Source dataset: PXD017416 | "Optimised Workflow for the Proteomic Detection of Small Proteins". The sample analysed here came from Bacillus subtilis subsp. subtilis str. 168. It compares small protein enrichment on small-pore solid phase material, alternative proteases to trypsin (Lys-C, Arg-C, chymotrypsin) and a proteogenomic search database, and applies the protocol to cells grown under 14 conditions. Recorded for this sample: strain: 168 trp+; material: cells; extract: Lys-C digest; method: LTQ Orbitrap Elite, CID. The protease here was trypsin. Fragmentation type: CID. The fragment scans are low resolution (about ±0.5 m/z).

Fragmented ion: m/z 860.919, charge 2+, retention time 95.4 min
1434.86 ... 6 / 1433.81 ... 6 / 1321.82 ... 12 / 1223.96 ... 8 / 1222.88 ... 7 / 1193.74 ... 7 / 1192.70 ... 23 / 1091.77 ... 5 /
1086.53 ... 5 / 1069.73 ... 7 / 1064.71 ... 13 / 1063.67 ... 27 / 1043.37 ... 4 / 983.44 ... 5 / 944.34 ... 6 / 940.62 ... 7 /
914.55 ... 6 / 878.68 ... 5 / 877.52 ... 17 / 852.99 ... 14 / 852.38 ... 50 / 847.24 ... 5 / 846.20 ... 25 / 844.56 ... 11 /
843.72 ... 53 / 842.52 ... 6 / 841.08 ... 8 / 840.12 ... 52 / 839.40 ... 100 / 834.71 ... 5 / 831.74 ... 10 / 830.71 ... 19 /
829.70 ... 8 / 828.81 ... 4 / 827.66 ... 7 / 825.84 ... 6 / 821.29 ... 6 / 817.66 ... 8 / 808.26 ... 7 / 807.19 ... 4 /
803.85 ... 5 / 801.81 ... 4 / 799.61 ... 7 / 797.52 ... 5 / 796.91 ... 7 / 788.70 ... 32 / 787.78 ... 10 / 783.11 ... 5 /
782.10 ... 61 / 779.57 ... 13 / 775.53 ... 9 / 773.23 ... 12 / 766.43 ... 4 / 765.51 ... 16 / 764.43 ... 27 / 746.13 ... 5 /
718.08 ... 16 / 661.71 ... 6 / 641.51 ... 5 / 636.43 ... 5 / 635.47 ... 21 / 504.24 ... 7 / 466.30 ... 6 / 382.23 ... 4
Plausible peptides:
1. (carb)-DKLEEWIEMSNRK - 0.75
2. DK(carb)LEEWIEMSNRK - 0.10
3. anything else - 0.15
From protein: General stress protein 13 (yugI, P80870); Organism: Bacillus subtilis; Neutral mass: 1719.823 Da
Identified fragments (best match):
y4 504.24
y5 635.47
y6 764.43
y7 877.52
y8 1063.67
y9 1192.70
y10 1321.82
y11 1434.86
y11++ 718.08
y12++ 782.10
b8 1086.53
y12-H2O++ 773.23
b3-H2O 382.23
b5-NH3 641.51
b7-NH3 940.62
b8-NH3 1069.73
precursor-H2O++ 852.38
y5 isotope 636.43
y6 isotope 765.51
y7 isotope 878.68
y8 isotope 1064.71
y9 isotope 1193.74